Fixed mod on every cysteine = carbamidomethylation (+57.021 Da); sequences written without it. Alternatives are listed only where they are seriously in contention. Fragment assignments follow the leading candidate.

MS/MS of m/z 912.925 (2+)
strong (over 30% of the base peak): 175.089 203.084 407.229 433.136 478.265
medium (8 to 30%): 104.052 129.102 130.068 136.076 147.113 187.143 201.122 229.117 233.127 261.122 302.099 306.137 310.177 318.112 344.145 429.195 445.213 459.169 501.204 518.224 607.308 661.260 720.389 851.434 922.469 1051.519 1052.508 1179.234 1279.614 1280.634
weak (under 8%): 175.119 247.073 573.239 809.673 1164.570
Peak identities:
  147.113 y1 +K
  310.177 y2 +Y
  407.229 y3 +P
  478.265 y4 +A
  607.308 y5 +E
  720.389 y6 +L
  851.434 y7 +M
  922.469 y8 +A
  1051.519 y9 +E
  1279.614 y11 +DI
  203.084 b2 +MA
  318.112 b3 +D
  433.136 b4 +D
  661.260 b6 +ID
  129.102 y1-H2O
  175.089 a2
  201.122 DI-CO internal
  229.117 DI internal
  233.127 PY-CO internal
  261.122 PY internal
  302.099 ADD internal
  344.145 DDI internal
  429.195 DIEA internal
  445.213 IEAM internal
  459.169 DDID internal
  104.052 Imm-M
  136.076 Imm-Y
Match: MADDIDIEAMLEAPYK
Confidence: very high, 99%
Chemical formula: C79H125N17O28S2 | Calculated mass: 1823.8321 Da | Backbone bonds with an ion: 14 of 15 | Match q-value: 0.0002

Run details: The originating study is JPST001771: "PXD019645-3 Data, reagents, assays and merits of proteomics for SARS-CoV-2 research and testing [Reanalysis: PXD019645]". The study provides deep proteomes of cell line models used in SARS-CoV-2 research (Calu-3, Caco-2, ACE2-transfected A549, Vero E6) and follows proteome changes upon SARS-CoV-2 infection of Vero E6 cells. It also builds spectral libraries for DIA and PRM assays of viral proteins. Protease: trypsin. For these measurements the instrument was Orbitrap Fusion Lumos.